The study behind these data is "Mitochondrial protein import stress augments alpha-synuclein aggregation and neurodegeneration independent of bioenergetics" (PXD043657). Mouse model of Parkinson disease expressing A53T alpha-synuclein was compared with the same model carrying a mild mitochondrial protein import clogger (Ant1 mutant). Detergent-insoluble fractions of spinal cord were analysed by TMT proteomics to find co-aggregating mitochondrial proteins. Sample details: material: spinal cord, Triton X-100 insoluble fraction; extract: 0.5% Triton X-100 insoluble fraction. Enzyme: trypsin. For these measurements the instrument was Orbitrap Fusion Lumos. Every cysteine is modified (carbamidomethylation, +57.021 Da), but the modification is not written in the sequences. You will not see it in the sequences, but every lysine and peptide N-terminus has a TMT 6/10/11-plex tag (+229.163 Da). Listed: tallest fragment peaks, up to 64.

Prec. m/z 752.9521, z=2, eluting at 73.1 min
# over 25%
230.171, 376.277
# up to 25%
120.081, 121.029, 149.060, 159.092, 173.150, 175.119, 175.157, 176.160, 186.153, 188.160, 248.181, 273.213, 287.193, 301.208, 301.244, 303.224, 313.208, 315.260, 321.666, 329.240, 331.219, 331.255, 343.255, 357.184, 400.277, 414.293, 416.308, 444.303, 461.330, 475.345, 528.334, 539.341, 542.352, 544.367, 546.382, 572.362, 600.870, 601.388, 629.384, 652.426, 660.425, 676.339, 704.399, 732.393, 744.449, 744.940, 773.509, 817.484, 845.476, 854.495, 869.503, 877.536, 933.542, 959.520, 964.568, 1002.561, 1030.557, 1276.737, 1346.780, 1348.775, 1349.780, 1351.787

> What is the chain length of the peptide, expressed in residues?
The peptide has 9 residues.

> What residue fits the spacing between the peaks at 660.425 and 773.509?
The gap is 113.084, which matches leucine or isoleucine (L/I), residue mass 113.084.

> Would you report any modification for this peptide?
No reportable modification.

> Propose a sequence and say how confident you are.
TLQCLNAVK - 99%

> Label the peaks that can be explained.
376.277,y1
475.345,y2
546.382,y3
660.425,y4
773.509,y5
933.542,y6
331.219,b1
444.303,b2
572.362,b3
732.393,b4
845.476,b5
959.520,b6
1030.557,b7
303.224,a1
416.308,a2
544.367,a3
704.399,a4
817.484,a5
1002.561,a7
230.171,tag ion

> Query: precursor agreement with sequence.
Against the calculated m/z of 752.9497, the error is +3.2 ppm.

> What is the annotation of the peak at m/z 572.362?
m/z 572.362 is due to b3, that is, the first 3 residues (TLQ), charge 1+.

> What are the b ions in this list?
b1, b2, b3, b4, b5, b6 and b7.